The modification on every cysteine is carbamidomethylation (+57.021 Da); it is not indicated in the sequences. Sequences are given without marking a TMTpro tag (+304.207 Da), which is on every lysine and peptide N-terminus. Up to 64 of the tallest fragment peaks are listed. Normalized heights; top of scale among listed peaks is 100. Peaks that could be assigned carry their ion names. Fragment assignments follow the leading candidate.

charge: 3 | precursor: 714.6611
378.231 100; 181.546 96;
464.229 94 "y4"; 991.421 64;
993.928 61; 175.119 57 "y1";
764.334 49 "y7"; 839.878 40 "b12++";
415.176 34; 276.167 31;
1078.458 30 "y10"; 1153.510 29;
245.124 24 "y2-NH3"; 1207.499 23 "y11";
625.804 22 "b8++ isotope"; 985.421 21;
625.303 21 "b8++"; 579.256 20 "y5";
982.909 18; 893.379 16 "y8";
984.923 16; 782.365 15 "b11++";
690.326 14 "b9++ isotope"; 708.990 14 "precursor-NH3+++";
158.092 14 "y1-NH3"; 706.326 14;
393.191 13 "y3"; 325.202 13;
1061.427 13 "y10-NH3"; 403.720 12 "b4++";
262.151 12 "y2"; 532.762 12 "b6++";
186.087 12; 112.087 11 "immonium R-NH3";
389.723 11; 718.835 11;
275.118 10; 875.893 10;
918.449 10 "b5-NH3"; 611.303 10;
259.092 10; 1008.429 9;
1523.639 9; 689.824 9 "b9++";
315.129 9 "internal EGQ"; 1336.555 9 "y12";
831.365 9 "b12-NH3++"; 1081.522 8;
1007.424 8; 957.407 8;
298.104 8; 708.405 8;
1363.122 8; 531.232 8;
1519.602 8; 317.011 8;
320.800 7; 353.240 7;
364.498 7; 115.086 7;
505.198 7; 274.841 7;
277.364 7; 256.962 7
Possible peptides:
#1 SREEEEGQEGQDAMSR - 0.99
Chemical formula: C77[13C]7H137N25[15N]2O36S | Mass error: -0.1 ppm | Intensity explained: 44% | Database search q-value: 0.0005 | Taxon: Mus musculus | Measured neutral mass: 2140.961 Da

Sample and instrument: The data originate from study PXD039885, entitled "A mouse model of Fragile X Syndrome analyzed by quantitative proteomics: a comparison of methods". The sample originates from Mus musculus. Experimental condition: material: cerebellum; tmt mix: wild type and Fmr1 knockout. The peptides come from proteins digested with trypsin. The fragmentation method was HCD, and the measurements were made on Orbitrap Eclipse.